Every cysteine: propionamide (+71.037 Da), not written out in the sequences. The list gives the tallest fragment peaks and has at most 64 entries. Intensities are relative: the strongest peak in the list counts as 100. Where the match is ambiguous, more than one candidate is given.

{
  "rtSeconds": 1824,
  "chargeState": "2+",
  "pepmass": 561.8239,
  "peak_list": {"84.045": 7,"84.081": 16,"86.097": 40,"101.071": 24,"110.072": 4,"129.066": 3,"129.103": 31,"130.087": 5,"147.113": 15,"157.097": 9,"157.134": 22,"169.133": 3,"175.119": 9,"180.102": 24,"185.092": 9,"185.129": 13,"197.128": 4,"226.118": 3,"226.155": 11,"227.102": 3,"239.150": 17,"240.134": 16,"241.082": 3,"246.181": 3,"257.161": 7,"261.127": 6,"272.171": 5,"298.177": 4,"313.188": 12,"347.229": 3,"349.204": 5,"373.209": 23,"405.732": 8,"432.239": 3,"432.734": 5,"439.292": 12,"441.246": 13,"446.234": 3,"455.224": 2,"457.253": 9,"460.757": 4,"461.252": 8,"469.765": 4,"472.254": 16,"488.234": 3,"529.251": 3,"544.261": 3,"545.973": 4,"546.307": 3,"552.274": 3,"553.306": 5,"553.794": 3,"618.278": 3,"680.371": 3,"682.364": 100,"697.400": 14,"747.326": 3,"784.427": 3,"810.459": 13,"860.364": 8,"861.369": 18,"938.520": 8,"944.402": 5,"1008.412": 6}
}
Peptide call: AIQKPQPAGGR, probability 99%
Mods: none
Formula: C48H83N17O14
Error: +2.4 ppm
Cleavages seen: 5 of 10
Residues whose order the peaks leave open: A1-I2, P5-Q6, P7-G10
Identified fragments: y7 = 682.36 | immonium L/I = 86.10 | immonium Q = 101.07 | a2 = 157.13 | immonium K-NH3 = 84.08 | b2 = 185.13 | y8 = 810.46 | b3 = 313.19 | y5 = 457.25 | y1 = 175.12 | y9 = 938.52 | y9-NH3^2 = 461.25 | y8^2 = 405.73 | immonium Q-NH3 = 84.05 | parent-NH3^2 = 553.31 | y9^2 = 469.77 | internal PAG = 226.12

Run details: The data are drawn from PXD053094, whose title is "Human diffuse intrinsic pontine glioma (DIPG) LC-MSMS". Organism of origin: Homo sapiens. The peptides come from proteins digested with trypsin. For these measurements the instrument was Q Exactive HF and fragmentation was done by HCD.